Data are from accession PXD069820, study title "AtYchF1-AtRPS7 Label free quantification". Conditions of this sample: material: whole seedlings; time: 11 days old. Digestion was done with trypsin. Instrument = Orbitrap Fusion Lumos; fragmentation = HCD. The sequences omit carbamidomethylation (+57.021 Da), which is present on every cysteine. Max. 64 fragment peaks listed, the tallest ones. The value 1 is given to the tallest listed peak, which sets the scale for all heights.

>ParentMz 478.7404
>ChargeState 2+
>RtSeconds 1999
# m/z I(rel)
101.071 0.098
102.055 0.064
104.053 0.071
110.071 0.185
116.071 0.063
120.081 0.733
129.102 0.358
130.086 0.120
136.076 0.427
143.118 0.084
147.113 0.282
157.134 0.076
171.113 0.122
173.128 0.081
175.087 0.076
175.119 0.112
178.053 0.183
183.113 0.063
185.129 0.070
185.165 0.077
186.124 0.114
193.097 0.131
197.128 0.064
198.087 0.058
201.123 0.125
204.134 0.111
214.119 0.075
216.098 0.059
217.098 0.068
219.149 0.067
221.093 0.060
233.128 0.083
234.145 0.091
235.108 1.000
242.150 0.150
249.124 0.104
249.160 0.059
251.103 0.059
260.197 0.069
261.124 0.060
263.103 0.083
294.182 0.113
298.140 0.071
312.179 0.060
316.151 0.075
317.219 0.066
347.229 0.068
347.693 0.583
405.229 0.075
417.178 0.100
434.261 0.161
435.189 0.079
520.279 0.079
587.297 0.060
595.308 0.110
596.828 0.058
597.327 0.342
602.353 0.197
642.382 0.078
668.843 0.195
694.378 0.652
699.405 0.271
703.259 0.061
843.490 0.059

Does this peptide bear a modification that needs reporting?
No modification to report.

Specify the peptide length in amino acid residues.
Its length is 8 residues.

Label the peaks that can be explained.
147.113 [y1 +K]; 260.197 [y2 +I]; 347.229 [y3 +S]; 434.261 [y4 +S]; 597.327 [y5 +Y]; 694.378 [y6 +P]; 347.693 [y6^2]; 263.103 [b2 +DF]; 129.102 [y1-18]; 130.086 [y1-17]; 235.108 [a2]; 173.128 [int SI-28]; 183.113 [int SI-18]; 201.123 [int SI]; 233.128 [int PY-28]; 251.103 [int YS]; 261.124 [int PY]; 435.189 [int PYSS]; 120.081 [immonium F]; 136.076 [immonium Y]

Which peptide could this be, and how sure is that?
DFPYSSIK
Assignment confidence: almost certain

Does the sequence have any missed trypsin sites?
No.

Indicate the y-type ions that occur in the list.
y1, y2, y3, y4, y5 and y6.

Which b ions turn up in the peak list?
b2.